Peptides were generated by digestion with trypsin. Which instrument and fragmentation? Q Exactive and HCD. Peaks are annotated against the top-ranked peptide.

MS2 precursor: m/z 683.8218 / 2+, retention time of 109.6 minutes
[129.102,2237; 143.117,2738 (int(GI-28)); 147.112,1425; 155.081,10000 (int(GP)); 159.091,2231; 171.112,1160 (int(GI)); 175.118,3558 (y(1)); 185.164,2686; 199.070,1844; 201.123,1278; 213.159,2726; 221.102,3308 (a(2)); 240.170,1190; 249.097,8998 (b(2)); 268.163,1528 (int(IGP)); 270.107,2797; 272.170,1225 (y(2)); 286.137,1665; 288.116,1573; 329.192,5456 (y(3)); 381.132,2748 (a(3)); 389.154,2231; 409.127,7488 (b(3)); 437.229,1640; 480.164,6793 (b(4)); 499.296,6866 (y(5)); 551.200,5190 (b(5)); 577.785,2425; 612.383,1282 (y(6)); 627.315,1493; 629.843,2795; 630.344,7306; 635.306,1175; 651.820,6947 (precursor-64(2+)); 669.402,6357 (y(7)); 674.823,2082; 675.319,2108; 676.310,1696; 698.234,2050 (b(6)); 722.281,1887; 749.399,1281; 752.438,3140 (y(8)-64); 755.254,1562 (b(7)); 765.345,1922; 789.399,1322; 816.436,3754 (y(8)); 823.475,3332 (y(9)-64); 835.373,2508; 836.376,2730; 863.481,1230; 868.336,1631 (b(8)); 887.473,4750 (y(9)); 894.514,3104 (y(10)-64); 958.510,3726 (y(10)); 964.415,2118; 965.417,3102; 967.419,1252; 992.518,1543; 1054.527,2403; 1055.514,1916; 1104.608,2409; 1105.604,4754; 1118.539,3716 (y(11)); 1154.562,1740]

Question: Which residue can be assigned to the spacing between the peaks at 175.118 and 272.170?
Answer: gap=97.052; residue=proline (P); residue mass=97.053

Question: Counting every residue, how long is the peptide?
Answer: Number of residues: 13.

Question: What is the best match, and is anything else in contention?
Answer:
- [Gln->pyro-Glu]-QHC[Carbamidomethyl]AAM[Oxidation]GIGIGPR (99%)